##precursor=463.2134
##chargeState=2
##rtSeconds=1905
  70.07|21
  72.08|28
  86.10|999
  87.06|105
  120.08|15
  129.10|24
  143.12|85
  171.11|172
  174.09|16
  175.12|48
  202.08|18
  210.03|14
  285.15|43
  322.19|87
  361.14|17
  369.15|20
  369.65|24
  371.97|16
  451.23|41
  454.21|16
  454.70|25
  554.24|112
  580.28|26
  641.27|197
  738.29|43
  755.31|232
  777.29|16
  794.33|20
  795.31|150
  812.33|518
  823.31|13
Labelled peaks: y1 (175.12), y2 (322.19), y3 (451.23), y4 (554.24), y5 (641.27), y6 (755.31), y7 (812.33), b2 (171.11), b3 (285.15), y6-NH3 (738.29), y6-H2O²⁺ (369.15), y6-NH3²⁺ (369.65), y7-H2O (794.33), y7-NH3 (795.31), a2 (143.12), parent-H2O²⁺ (454.21), parent-NH3²⁺ (454.70), int NS-CO (174.09), int NS (202.08), Imm-L/I (86.10), Imm-N (87.06), Imm-F (120.08)
Proposed peptides:
#1 LGNSCEFR | 0.99
Calculated monoisotopic mass: 924.4124 Da; Mass error: -0.1 ppm; Matched intensity: 94%; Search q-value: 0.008; Protein: Double-stranded RNA-specific adenosine deaminase (ADAR, P55265); Measured neutral mass: 924.412 Da; Residues the ladder does not order: none

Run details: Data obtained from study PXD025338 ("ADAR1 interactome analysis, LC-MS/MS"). Sample species: Homo sapiens. The sample: strain: HEK-293T; material: cells. The digesting enzyme was trypsin. The peptide ions were fragmented by HCD; the mass spectrometer was Q Exactive.